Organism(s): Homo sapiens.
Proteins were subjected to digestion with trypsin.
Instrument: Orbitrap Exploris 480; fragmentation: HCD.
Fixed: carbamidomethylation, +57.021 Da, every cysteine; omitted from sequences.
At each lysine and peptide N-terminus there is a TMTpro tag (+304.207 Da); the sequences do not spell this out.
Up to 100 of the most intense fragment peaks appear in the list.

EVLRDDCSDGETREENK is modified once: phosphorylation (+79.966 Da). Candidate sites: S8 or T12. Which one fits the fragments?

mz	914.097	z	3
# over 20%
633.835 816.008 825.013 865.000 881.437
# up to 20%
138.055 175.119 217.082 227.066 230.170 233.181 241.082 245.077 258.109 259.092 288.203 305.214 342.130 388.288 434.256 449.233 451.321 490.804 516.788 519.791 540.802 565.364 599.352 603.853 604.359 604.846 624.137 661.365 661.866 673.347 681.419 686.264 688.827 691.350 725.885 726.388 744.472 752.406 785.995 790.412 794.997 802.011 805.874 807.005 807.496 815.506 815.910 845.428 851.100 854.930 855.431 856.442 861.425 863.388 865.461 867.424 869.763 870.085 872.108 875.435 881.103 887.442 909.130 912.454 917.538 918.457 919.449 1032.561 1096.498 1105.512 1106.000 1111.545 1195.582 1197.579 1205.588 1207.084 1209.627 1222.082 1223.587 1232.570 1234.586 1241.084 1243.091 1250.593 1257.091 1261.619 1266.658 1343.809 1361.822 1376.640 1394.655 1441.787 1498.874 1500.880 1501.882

It sits on S8: EVLRDDCS(+79.97)DGETREENK. Ion(s) y6^2 at 540.802, y8^2 at 633.835 and y8 at 1266.658: match for S8, no match for T12.

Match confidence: 99%
Interpreted peaks: 451.321 (y1); 565.364 (y2); 540.802 (y6^2); 1209.627 (y7); 1266.658 (y8); 633.835 (y8^2); 691.350 (y9^2); 434.256 (b1); 917.538 (b5); 1032.561 (b6); 516.788 (b6^2); 805.874 (y11-H3PO4^2); 863.388 (y12-H3PO4^2); 1261.619 (b8-H3PO4); 1376.640 (b9-H3PO4); 688.827 (b9-H3PO4^2); 1096.498 (b16-H3PO4^2); 881.437 (precursor-H3PO4^3); 305.214 (whole tag)